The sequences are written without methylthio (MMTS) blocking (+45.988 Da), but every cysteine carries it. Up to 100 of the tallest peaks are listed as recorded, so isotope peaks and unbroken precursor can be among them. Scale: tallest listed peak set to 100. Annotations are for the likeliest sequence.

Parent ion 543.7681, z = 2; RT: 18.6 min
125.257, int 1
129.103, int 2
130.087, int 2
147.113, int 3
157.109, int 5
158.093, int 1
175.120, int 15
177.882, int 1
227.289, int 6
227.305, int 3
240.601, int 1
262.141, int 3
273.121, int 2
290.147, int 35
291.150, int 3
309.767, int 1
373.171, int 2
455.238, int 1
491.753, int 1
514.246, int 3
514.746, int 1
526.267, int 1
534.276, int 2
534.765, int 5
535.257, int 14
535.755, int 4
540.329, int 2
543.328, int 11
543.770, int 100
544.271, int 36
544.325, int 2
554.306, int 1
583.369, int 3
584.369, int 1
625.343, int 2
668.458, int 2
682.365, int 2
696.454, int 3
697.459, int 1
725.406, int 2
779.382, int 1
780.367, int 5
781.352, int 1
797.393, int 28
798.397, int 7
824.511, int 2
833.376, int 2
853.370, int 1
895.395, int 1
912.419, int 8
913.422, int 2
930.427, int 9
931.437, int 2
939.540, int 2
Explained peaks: 157.11 is y1-H2O; 158.09 is y1-NH3; 175.12 is y1; 273.12 is y2-NH3; 290.15 is y2; 291.15 is y2 13C; 455.24 is b4; 526.27 is internal PSNVAG; 534.77 is precursor-H2O++; 535.26 is precursor-NH3++; 535.76 is precursor-NH3++ 13C; 543.77 is precursor++; 544.27 is precursor++ 13C; 554.31 is b5; 625.34 is b6; 682.37 is b7; 779.38 is b8-H2O; 780.37 is b8-NH3; 797.39 is b8; 798.40 is b8 13C; 833.38 is y8; 895.40 is b9-NH3; 912.42 is b9; 913.42 is b9 13C; 930.43 is y9; 931.44 is y9 13C
Assignment: RPSNVAGDDR - very strong
Elemental formula: C42H71N17O17 | Theoretical neutral mass: 1085.5214 Da | Error: +0.2 ppm | Intensity explained: 82% | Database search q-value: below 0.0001 | Neutral mass: 1085.522 Da

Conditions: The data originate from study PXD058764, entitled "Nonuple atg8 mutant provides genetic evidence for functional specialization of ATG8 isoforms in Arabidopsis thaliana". The sample analysed here came from Arabidopsis thaliana. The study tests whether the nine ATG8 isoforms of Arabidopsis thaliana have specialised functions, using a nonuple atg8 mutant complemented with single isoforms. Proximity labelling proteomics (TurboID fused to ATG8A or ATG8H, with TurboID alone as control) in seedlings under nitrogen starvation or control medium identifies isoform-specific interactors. Seedlings in ½ MS or nitrogen-free ½ MS overnight, 50 µM biotin 1 h; streptavidin pull-down, on-bead trypsin digestion; nanoLC C18 120 min gradient, Orbitrap Exploris 480 DDA with FAIMS (CV −45/−60/−75 V). Protease: trypsin. Spectra were acquired by HCD fragmentation; the instrument was Orbitrap Exploris 480.